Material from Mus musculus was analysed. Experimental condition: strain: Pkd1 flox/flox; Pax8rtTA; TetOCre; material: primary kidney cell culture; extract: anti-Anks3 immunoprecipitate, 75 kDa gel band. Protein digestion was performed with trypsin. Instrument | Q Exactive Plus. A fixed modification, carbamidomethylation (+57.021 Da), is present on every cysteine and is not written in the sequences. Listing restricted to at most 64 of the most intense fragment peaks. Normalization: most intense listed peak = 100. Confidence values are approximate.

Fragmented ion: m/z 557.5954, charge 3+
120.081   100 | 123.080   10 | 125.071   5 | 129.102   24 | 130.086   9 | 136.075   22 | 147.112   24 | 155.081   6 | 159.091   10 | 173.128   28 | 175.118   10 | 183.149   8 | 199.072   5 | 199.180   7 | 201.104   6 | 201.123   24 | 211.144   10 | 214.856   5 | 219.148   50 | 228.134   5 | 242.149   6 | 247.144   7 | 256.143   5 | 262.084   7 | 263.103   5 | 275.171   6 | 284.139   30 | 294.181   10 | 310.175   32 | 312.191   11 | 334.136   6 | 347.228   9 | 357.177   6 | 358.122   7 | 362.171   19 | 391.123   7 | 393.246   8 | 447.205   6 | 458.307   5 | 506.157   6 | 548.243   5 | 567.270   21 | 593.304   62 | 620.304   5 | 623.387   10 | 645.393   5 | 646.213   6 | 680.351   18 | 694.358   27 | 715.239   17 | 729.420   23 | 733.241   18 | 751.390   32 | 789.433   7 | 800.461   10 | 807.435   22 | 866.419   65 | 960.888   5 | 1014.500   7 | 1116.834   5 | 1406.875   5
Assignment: CETDGTSILTPWYK, 99%
Chemical formula: C74H111N17O25S | Monoisotopic mass: 1669.7658 Da | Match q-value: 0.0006 | Source protein: Nuclear cap-binding protein subunit 1 (Ncbp1, Q3UYV9) | Protein positions: 728-741 | Measured neutral mass: 1669.764 Da | Residues the ladder does not order: C1-T3, G5-I8, P11-W12
Matched peaks:
593.304  y4
310.175  y2
694.358  y5
147.112  y1
129.102  y1-H2O
807.435  y6
136.075  Imm-Y
733.241  b7-H2O
312.191  int LTP
159.091  Imm-W
294.181  int LTP-H2O
130.086  y1-NH3
262.084  a2
789.433  y6-H2O
391.123  b3
447.205  int PWY
646.213  b6-H2O
506.157  b4
Probably co-isolated: VFDAIMNFR, 2+, precursor 556.78. Ions: y1 175.118, b2 247.144, b3 362.171, y4 567.270, y5 680.351, y6 751.390, y7 866.419